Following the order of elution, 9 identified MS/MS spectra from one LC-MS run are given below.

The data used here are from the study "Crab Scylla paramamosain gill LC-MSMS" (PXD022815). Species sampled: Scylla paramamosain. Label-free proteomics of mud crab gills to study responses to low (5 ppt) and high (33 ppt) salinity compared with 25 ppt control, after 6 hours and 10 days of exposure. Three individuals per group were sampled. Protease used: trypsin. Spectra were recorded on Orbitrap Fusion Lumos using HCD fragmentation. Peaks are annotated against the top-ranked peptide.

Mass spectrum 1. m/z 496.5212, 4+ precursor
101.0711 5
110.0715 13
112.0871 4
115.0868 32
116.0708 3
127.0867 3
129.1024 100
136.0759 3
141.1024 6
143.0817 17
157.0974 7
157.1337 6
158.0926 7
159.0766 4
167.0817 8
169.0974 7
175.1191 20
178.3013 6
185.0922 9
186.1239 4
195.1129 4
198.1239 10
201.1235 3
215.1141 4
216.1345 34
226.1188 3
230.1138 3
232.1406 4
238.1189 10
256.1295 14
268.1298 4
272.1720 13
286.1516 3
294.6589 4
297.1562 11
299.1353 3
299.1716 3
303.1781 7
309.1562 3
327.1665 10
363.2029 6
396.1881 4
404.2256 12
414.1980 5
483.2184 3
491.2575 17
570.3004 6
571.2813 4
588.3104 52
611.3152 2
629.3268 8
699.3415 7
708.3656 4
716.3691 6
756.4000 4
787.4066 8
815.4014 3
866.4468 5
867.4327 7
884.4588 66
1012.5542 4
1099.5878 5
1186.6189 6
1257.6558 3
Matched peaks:
101.0711 Imm-Q
112.0871 Imm-R-NH3
115.0868 a2
141.1024 int. PA-CO
143.0817 b2
157.0974 int. PS-CO
158.0926 y1-NH3
159.0766 int. SA
167.0817 int. PS-H2O
169.0974 int. PA
175.1191 y1
185.0922 int. PS
198.1239 int. QP-CO
201.1235 int. LS
215.1141 y2-NH3
216.1345 int. SK
226.1188 int. QP
230.1138 int. SAA
232.1406 y2
238.1189 int. PSA-H2O
256.1295 int. PSA
286.1516 y3-NH3
294.6589 y6 2+
297.1562 int. PAQ
303.1781 y3
327.1665 int. PSAA
404.2256 y4
414.1980 int. QPST
491.2575 y5
570.3004 y6-H2O
571.2813 y6-NH3
588.3104 y6
629.3268 y13 2+
699.3415 y7-NH3
708.3656 y15 2+
716.3691 y7
787.4066 y8
866.4468 y9-H2O
867.4327 y9-NH3
884.4588 y9
1012.5542 y10
1099.5878 y11
1186.6189 y12
1257.6558 y13
Best hit: AALSKPSAASSKPAQPSTAGR 99%
Intensity explained: 71%
Protein: PPM-type phosphatase domain-containing protein (O3P69_003117, A0AAW0UJC7)
Organism: Scylla paramamosain
Order not fixed by the main ion series: L3-P6, S7-A8

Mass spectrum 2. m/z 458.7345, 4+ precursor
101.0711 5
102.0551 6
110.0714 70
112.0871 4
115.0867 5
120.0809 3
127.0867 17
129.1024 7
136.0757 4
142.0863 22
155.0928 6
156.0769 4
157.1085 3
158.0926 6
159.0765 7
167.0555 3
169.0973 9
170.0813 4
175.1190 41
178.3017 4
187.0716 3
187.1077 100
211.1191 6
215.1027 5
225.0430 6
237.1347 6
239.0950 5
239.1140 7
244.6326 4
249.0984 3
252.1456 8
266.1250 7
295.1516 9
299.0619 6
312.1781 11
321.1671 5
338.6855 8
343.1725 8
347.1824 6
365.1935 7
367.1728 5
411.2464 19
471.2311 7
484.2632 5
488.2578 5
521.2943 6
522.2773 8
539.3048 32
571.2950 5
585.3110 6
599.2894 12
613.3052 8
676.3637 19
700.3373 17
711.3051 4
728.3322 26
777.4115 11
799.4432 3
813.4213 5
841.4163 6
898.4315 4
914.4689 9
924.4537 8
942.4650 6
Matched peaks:
101.0711 Imm-Q
102.0551 Imm-E
110.0714 Imm-H
112.0871 Imm-R-NH3
157.1085 y1-H2O
158.0926 y1-NH3
159.0765 int. DA-CO
175.1190 y1
187.0716 int. DA
187.1077 a2
211.1191 int. TH-CO
215.1027 b2
237.1347 int. VH
239.1140 int. TH
266.1250 int. HQ
295.1516 y2-NH3
312.1781 y2
338.6855 y5 2+
343.1725 int. DAR
365.1935 int. HQV
367.1728 int. THQ
411.2464 y3
471.2311 int. DARQ
484.2632 int. ARQQ
521.2943 y4-H2O
522.2773 y4-NH3
539.3048 y4
676.3637 y5
777.4115 y6
Best hit: DVDARQQELTHQVHR 99%
Intensity explained: 63%
Protein: Vinculin (O3P69_016354, A0AAW0TDW0)
Organism: Scylla paramamosain
Order not fixed by the main ion series: D1-V2, D3-L9

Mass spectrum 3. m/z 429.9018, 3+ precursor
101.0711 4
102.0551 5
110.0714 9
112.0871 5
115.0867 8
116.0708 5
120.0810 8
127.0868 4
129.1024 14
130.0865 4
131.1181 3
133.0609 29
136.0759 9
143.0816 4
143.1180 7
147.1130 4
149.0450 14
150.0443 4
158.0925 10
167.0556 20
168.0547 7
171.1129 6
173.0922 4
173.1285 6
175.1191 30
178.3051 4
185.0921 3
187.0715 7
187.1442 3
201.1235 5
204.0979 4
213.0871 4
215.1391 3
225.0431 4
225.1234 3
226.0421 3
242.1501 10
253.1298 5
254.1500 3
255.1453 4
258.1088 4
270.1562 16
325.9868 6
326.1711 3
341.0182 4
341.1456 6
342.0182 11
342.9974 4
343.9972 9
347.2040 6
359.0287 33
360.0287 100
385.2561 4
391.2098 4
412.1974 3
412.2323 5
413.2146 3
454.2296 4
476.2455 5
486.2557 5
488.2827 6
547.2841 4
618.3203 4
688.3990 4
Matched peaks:
102.0551 Imm-E
112.0871 Imm-R-NH3
158.0925 y1-NH3
175.1191 y1
347.2040 y3
476.2455 y4
486.2557 b4
547.2841 y5
618.3203 y6
Best hit: KLEDIAAAETAR 90%
Intensity explained: 14%
Order not fixed by the main ion series: K1-D4, I5-A6, T10-A11

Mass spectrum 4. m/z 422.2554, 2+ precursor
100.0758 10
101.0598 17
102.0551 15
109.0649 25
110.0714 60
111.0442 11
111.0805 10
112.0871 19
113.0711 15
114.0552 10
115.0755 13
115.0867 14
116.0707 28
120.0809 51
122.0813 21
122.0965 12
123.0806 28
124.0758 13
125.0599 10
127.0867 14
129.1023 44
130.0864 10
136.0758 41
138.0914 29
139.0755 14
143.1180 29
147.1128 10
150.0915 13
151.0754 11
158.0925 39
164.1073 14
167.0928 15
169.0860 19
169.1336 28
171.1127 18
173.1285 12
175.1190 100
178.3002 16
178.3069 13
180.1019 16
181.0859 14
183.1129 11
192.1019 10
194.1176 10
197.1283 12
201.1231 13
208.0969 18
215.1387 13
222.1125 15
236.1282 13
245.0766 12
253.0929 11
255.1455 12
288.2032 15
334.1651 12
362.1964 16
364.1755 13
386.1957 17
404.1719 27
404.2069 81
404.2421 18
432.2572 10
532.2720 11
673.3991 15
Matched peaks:
112.0871 Imm-R-NH3
143.1180 a2
158.0925 y1-NH3
171.1127 b2
175.1190 y1
432.2572 y4
673.3991 y7
Best hit: VAAGLLSGR 85%
Intensity explained: 18%
Protein: Ubiquitin carboxyl-terminal hydrolase (O3P69_017138, A0AAW0TUB0)
Organism: Scylla paramamosain
Order not fixed by the main ion series: V1-A2, A3-L5, L6-G8

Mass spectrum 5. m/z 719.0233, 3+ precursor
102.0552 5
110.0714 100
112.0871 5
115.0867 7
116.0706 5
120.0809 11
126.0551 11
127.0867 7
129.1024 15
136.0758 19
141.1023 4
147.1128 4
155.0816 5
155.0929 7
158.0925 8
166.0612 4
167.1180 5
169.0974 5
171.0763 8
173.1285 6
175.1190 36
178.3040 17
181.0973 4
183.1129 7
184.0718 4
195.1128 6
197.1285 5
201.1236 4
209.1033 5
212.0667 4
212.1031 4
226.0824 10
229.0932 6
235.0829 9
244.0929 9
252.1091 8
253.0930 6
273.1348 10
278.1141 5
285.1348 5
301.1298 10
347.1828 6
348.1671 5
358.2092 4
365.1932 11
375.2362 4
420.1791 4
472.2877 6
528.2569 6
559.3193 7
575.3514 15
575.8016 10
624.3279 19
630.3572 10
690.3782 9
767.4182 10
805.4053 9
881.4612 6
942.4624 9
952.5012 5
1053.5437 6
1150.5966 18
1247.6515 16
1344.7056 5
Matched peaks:
102.0552 Imm-E
110.0714 Imm-H
112.0871 Imm-R-NH3
158.0925 y1-NH3
167.1180 int. PP-CO
173.1285 int. SI-CO
175.1190 y1
183.1129 int. SI-H2O
195.1128 int. PP
201.1236 int. SI
209.1033 int. HA
212.0667 b3-NH3
226.0824 int. NE-H2O
229.0932 b3
244.0929 int. NE
252.1091 int. NH
358.2092 y3-NH3
375.2362 y3
472.2877 y4
559.3193 y5
575.8016 y11 2+
624.3279 y12 2+
630.3572 y6
767.4182 y7
881.4612 y8
952.5012 y9
1053.5437 y10
1150.5966 y11
1247.6515 y12
1344.7056 y13
Best hit: GGNENELPPPPTANHASPSIR 99%
Intensity explained: 57%
Protein: Glycerol kinase 5 (O3P69_016676, A0AAW0SY08)
Organism: Scylla paramamosain
Order not fixed by the main ion series: G1-N3, E4-P8, S19-I20

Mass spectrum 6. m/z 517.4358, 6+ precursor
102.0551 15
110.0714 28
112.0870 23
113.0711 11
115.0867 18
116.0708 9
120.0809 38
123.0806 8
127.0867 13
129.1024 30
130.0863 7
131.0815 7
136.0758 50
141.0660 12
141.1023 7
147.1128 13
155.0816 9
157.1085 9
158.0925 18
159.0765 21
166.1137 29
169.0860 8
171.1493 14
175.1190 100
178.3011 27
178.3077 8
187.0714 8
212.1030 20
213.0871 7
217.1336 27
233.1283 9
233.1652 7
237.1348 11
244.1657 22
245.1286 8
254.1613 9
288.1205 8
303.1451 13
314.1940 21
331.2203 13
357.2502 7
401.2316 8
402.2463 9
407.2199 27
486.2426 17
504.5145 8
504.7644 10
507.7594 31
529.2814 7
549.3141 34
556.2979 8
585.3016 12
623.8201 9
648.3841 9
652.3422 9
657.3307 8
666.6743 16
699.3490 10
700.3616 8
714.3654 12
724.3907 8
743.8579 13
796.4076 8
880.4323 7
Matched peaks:
102.0551 Imm-E
112.0870 Imm-R-NH3
120.0809 Imm-F
127.0867 int. PG-CO
131.0815 a2
136.0758 Imm-Y
141.0660 b2-H2O
155.0816 int. PG
157.1085 y1-H2O
158.0925 y1-NH3
159.0765 b2
166.1137 y2 2+
175.1190 y1
187.0714 int. GE
212.1030 int. PN
213.0871 int. PD
217.1336 int. PF-CO
245.1286 int. PF
254.1613 int. RP
288.1205 b3
314.1940 y2-NH3
331.2203 y2
401.2316 int. RPF
407.2199 y7 2+
486.2426 y4-NH3
507.7594 b9 2+
529.2814 y9 2+
699.3490 y6-NH3
743.8579 b13 2+
796.4076 y7-NH3
Best hit: TGEYRPRPGPYPDRRPFPFPNVGDRR 90%
Intensity explained: 58%
Protein: Collagen IV NC1 domain-containing protein (O3P69_006572, A0AAW0U336)
Organism: Scylla paramamosain
Order not fixed by the main ion series: T1-G2, Y4-G9, P10-D13, R14-F17, P18-F19, P20-D24

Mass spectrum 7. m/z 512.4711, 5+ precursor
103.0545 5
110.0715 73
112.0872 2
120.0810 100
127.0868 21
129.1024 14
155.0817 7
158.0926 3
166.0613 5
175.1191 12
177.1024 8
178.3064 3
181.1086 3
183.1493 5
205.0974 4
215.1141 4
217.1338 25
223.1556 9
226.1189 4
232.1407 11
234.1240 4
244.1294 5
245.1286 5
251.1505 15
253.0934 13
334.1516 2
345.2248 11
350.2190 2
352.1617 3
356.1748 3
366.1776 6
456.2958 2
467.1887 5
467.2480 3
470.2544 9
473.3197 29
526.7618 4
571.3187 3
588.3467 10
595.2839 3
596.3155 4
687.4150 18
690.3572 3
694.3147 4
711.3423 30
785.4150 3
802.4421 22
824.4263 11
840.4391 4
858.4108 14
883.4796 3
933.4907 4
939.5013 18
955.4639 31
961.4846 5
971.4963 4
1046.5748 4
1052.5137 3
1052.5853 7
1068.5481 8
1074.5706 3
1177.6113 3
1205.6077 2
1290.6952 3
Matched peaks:
110.0715 Imm-H
112.0872 Imm-R-NH3
120.0810 Imm-F
127.0868 int. GP-CO
155.0817 int. GP
158.0926 y1-NH3
175.1191 y1
177.1024 a2
205.0974 b2
215.1141 y2-NH3
217.1338 int. PF-CO
223.1556 int. IH-CO
232.1407 y2
244.1294 int. DK
245.1286 int. PF
251.1505 int. IH
253.0934 int. HD
345.2248 y3
352.1617 int. HDV
366.1776 int. DIH
456.2958 y4-NH3
467.1887 int. HDVD
470.2544 y8 2+
473.3197 y4
571.3187 y5-NH3
588.3467 y5
596.3155 int. PIRND
687.4150 y6
711.3423 int. PIRNDD
785.4150 y20 3+
802.4421 y7
939.5013 y8
1052.5853 y9
Best hit: FGPPFPIRNDDIHLHDVDKIGR 90%
Intensity explained: 75%
Order not fixed by the main ion series: F1-G2, P3-H13

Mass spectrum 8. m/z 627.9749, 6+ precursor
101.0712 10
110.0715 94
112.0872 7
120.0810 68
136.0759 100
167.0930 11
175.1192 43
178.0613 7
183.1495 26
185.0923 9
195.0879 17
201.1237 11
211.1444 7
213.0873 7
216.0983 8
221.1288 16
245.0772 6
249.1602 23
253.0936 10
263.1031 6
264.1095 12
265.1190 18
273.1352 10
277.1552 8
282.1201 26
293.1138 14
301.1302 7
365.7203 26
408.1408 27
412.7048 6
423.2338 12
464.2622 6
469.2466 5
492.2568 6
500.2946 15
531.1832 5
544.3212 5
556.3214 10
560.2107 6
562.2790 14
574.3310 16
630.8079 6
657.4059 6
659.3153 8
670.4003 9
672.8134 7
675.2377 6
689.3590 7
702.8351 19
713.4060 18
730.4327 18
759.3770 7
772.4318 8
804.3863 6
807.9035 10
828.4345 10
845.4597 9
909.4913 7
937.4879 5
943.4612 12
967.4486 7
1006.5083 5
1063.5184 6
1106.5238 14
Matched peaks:
101.0712 Imm-Q
110.0715 Imm-H
112.0872 Imm-R-NH3
120.0810 Imm-F
136.0759 Imm-Y
167.0930 int. GH-CO
175.1192 y1
183.1495 int. PL-CO
185.0923 int. DP-CO
195.0879 int. GH
201.1237 int. SL
211.1444 int. PL
213.0873 int. DP
216.0983 int. QS
245.0772 int. ED
249.1602 a2
253.0936 int. HD
263.1031 int. FD
264.1095 int. SGH-H2O
265.1190 int. YE-CO
273.1352 int. HY-CO
277.1552 b2
282.1201 int. SGH
293.1138 int. YE
301.1302 int. HY
365.7203 y7 2+
408.1408 int. YED
423.2338 y8 2+
492.2568 int. PLSGH
500.2946 y4-NH3
531.1832 int. HYDD
562.2790 y10 2+
630.8079 y11 2+
659.3153 y12 2+
702.8351 y13 2+
713.4060 y7-NH3
730.4327 y7
759.3770 y14 2+
807.9035 y15 2+
828.4345 y8-NH3
845.4597 y8
943.4612 y9-NH3
1106.5238 y10-NH3
Best hit: IYEDIHDSRLQSLSQTFDPLSGHYDDGGVSVRR 90%
Intensity explained: 83%
Protein: Tyrosinase copper-binding domain-containing protein (O3P69_015327, A0AAW0T520)
Organism: Scylla paramamosain
Order not fixed by the main ion series: I1-Y2, E3-D18, Y24-D25, G27-R32

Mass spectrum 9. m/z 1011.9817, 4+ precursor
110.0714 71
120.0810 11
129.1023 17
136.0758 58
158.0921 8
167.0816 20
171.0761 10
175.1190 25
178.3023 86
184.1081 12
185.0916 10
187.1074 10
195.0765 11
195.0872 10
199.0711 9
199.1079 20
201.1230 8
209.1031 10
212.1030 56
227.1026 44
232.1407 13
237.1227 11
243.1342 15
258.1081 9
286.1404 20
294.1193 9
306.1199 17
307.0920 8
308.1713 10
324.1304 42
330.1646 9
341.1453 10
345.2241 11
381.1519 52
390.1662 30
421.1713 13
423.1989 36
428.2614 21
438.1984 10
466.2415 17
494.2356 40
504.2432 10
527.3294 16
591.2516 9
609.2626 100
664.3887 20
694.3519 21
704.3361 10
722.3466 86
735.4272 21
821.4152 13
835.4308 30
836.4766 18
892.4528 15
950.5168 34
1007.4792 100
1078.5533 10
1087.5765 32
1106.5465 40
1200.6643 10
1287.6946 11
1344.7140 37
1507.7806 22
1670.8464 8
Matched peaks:
110.0714 Imm-H
136.0758 Imm-Y
158.0921 y1-NH3
167.0816 int. SP-H2O
175.1190 y1
184.1081 int. PN-CO
185.0916 int. SP
195.0872 int. HG
199.1079 int. PE-CO
201.1230 int. SL
209.1031 int. AH
212.1030 int. PN
227.1026 int. PE
232.1407 y2
243.1342 int. IE
286.1404 int. GID
306.1199 b3-H2O
308.1713 int. HGI
324.1304 b3
330.1646 int. IES
341.1453 int. NPE
345.2241 y3
381.1519 b4
390.1662 int. PEY
423.1989 int. HGID
428.2614 y4-CH4SO
438.1984 int. PNPE
466.2415 a5
494.2356 b5
504.2432 b10 2+
527.3294 y5-CH4SO
591.2516 b6-H2O
609.2626 b6
664.3887 y6-CH4SO
694.3519 a7
704.3361 b7-H2O
722.3466 b7
735.4272 y7-CH4SO
835.4308 b8
836.4766 y8-CH4SO
892.4528 b9
950.5168 y9-CH4SO
1007.4792 b10
1078.5533 a11
1087.5765 y10-CH4SO
1106.5465 b11
1200.6643 y11-CH4SO
1287.6946 y12-CH4SO
1344.7140 y13-CH4SO
1507.7806 y14-CH4SO
1670.8464 y15-CH4SO
Best hit: DAHGIDILGDVIESSTYSPNPEYYGSLHNTAHVM[Oxidation]LGR 90%
Intensity explained: 86%
Order not fixed by the main ion series: D1-H3, I12-M34